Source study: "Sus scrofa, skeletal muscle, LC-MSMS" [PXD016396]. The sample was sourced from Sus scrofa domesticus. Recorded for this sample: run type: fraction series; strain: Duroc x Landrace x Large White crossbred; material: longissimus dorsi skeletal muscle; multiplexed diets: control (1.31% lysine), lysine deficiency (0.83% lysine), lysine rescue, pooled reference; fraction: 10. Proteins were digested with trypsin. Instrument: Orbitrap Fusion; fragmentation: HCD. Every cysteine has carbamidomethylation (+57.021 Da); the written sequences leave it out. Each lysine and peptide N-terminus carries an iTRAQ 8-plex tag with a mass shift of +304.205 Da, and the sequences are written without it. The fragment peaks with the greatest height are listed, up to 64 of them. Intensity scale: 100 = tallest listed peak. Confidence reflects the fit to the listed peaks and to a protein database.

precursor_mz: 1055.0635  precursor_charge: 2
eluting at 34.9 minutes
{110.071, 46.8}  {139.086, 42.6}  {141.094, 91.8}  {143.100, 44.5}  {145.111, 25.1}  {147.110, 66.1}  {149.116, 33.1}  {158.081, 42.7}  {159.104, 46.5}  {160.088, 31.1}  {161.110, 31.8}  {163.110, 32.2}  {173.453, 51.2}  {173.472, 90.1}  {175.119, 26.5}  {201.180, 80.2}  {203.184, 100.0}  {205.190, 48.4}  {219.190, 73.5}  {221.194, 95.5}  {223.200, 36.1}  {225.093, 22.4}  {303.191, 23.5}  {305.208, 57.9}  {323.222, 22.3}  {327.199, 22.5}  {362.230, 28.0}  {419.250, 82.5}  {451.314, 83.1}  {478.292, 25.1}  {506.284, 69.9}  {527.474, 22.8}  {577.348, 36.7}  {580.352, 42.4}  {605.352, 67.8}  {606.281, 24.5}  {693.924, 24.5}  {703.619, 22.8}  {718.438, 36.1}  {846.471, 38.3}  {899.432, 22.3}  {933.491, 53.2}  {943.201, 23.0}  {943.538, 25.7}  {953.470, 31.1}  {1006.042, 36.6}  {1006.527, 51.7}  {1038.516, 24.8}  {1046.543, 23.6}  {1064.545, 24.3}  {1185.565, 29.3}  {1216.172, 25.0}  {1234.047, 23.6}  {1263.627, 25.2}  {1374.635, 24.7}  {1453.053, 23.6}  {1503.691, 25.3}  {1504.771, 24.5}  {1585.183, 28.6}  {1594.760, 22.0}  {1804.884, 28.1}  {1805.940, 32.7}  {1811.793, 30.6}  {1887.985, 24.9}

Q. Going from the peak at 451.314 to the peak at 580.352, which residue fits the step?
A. The difference is 129.038, which corresponds to glutamate (E), residue mass 129.043.

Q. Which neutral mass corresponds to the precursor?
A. The neutral mass is 2108.112 Da, from (m/z − 1.00728) × 2.

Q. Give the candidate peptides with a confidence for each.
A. NSVLQCGISHEEK
Reliability: 99%

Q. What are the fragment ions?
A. 110.071 -> Imm-H | 419.250 -> b1 | 451.314 -> y1 | 478.292 -> a2 | 506.284 -> b2 | 580.352 -> y2 | 605.352 -> b3 | 718.438 -> b4 | 846.471 -> y4 | 933.491 -> y5 | 1006.527 -> b6 | 1046.543 -> parent-NH3++ | 1263.627 -> y8 | 1374.635 -> y9-NH3 | 1504.771 -> y10

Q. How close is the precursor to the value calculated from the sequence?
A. m/z calculated: 1055.0646. Resulting error: -1.0 ppm.